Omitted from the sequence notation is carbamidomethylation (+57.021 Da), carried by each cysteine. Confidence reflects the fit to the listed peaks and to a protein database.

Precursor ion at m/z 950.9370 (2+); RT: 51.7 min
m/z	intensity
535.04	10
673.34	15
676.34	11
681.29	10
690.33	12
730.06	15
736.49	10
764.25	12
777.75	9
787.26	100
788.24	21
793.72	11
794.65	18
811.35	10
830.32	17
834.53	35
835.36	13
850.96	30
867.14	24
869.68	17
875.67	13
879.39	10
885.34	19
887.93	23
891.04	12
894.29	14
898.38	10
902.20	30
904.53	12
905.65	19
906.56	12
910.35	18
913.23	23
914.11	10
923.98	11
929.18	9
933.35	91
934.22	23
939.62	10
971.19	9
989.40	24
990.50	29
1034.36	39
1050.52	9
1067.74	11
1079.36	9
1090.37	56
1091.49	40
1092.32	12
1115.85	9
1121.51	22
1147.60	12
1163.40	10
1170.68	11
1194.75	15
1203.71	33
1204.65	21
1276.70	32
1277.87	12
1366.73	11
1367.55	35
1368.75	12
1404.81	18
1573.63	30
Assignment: GINSYYLTSDGGTM[Oxidation]SYR
Probability correct: 99%
Runners-up: none
Molecular formula: C81H121N21O30S
Calculated monoisotopic mass: 1899.8309 Da
Intensity explained: 32%
Bonds covered: 8 of 16
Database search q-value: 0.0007
Neutral mass: 1899.859 Da
Peak identities:
535.04 → b(5)
673.34 → y(5)
681.29 → b(6)-NH3
730.06 → y(6)
787.26 → y(7)
788.24 → y(7) M+1
811.35 → b(7)
894.29 → b(8)-H2O
902.20 → y(8)
989.40 → y(9)
1090.37 → y(10)
1091.49 → y(10) M+1
1203.71 → y(11)
1204.65 → y(11) M+1
1366.73 → y(12)

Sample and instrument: Recorded for this sample: organism: Azotobacter chroococcum; strain: NCIMB 8003; material: cells. Cleaved with trypsin. Fragmentation by CID; spectra measured on Orbitrap Fusion. The fragment scans are low resolution (about ±0.5 m/z).